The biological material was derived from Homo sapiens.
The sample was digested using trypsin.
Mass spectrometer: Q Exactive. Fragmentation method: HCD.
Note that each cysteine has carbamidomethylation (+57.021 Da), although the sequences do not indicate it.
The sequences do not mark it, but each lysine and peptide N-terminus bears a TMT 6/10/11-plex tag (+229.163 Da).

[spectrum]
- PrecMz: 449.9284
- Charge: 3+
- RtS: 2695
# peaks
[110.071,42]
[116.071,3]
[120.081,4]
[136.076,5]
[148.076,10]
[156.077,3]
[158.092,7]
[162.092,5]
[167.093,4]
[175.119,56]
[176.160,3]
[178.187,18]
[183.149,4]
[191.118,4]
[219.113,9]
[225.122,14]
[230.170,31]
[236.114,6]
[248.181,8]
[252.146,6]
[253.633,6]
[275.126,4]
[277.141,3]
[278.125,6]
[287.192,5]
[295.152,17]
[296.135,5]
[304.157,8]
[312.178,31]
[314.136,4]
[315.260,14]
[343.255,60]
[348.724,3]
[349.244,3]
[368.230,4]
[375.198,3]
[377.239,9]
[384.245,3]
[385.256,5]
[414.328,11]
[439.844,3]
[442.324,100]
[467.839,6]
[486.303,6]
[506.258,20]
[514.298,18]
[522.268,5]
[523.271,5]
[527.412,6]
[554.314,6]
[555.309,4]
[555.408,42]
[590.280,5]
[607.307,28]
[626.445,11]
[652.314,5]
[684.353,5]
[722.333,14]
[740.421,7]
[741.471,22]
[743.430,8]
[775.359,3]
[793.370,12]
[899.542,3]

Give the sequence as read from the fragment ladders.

A precursor at m/z 449.9284 with charge 3+ means a neutral mass of 1346.763 Da.

y series, read from the C-terminus, starting from water plus a proton (19.018):
y1 175.119: +156.101 = R
y2 312.178: +137.059 = H
y4 506.258: +194.080 = tentatively G + H, order unknown
y5 607.307: +101.049 = T
y6 722.333: +115.026 = D
y7 793.370: +71.037 = A
From: last y ion; to: whole peptide (MH+); difference: 554.40 = residues not identified by this step

Series: b; read from: N-terminus; start: a proton (1.007):
b1 343.255: +342.248 = L/I with the terminal +229.16
b2 442.324: +99.069 = V
b3 555.408: +113.084 = L/I
b4 626.445: +71.037 = A
b5 741.471: +115.026 = D
b7 899.542: +158.071 = tentatively A + S, or G + T, order unknown
The gap from the last b ion to the whole peptide (MH+, less water) is 430.22, which corresponds to residues not identified by this step

The complement of y 506.258 lies 57.02 from b 899.542: G
The complement of y 312.178 lies 137.06 from b 899.542: H

Peptide: LVIADTGHHR | calculated mass: 1346.762 Da. The mass differences alone cannot distinguish L from I.

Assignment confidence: high, 99%
Ions assigned:
mz,ion
175.119,y1
312.178,y2
225.122,y3++
506.258,y4
253.633,y4++
607.307,y5
304.157,y5++
722.333,y6
793.370,y7
343.255,b1
442.324,b2
555.408,b3
626.445,b4
741.471,b5
899.542,b7
158.092,y1-NH3
295.152,y2-NH3
590.280,y5-NH3
775.359,y7-H2O
315.260,a1
414.328,a2
527.412,a3
275.126,internal-HH
278.125,internal-TGH-H2O
296.135,internal-TGH
110.071,imm(H)
230.170,cleaved tag